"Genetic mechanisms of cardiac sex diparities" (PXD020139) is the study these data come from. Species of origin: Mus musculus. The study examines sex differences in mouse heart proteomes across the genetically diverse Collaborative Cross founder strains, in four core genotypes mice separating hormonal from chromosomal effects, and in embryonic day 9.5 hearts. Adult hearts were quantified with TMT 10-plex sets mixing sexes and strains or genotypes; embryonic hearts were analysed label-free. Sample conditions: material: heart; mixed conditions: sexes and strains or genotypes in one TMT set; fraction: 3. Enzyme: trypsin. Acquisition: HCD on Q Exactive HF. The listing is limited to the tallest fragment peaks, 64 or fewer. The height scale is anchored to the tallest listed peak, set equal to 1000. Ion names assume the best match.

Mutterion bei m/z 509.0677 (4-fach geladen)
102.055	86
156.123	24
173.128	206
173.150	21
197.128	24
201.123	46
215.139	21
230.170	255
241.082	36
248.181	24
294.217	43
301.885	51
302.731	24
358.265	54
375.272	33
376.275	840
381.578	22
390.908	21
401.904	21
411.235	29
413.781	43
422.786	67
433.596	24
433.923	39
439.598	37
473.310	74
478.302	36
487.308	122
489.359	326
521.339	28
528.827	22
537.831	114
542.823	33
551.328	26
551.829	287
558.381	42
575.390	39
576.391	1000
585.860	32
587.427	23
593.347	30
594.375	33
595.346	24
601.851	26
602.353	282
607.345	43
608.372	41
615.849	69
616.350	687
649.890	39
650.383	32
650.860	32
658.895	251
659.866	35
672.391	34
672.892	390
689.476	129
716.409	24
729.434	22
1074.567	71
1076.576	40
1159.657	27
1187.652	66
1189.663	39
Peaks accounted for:
m/z 376.275: y1
m/z 489.359: y2
m/z 576.391: y3
m/z 689.476: y4
m/z 595.346: y8^2
m/z 659.866: y9^2
m/z 358.265: b1
m/z 422.786: b3^2
m/z 487.308: b4^2
m/z 551.829: b5^2
m/z 616.350: b6^2
m/z 411.235: b6^3
m/z 672.892: b7^2
m/z 729.434: b8^2
m/z 558.381: y3-H2O
m/z 650.860: y9-H2O^2
m/z 413.781: b3-H2O^2
m/z 478.302: b4-H2O^2
m/z 542.823: b5-H2O^2
m/z 607.345: b6-H2O^2
m/z 173.128: internal-IS-CO
m/z 201.123: internal-IS
m/z 102.055: Imm-E
m/z 230.170: intact tag
Candidate: [TMT6plex]-KK[TMT6plex]EEEELISLK[TMT6plex] [90%] / K[TMT6plex]K[TMT6plex]EEEELISLK[TMT6plex] [10%]
Positional isomers that this scan does not fully resolve.
Modifications: a TMT 6/10/11-plex tag on the N-terminus, a TMT 6/10/11-plex tag on K2 and a TMT 6/10/11-plex tag on K11; Molecular formula: C83[13C]12H164N17[15N]3O27; Calculated monoisotopic mass: 2032.2388 Da; Species: Mus musculus